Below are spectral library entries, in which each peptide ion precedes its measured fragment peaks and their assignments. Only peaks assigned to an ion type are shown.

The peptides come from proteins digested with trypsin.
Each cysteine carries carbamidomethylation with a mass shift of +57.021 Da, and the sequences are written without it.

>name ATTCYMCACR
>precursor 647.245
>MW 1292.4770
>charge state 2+
133.043   97 = imm(C(cam))
136.076   91 = imm(Y)
145.097   179 = a2+
155.081   146 = b2-H2O+
173.092   133 = b2+
175.119   125 = y1+
234.090   34 = internal TC-CO
256.128   183 = b3-H2O+
262.085   165 = internal TC
296.106   78 = internal CY-CO
318.121   32 = y2-NH3+
324.100   43 = internal CY
335.149   104 = y2+
406.185   155 = y3+
425.149   40 = internal TCY
510.678   43 = y7++
549.190   31 = y4-NH3+
552.197   46 = y8-H2O++
566.216   528 = y4+
697.255   760 = y5+
860.319   999 = y6+
1020.349   571 = y7+
1121.395   387 = y8+
Assignment confidence: confident, 99%

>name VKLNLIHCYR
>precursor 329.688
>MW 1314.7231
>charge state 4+
110.071   748 = imm(H)
136.076   152 = imm(Y)
175.119   275 = y1+
318.139   874 = y4++
338.181   244 = y2+
341.217   236 = internal LNL
374.681   250 = y5++
479.730   56 = y7-NH3++
488.242   201 = y7++
498.212   999 = y3+
536.276   107 = y8-NH3++
544.785   198 = y8++
635.270   980 = y4+
748.353   350 = y5+
Assignment confidence: confident, 99%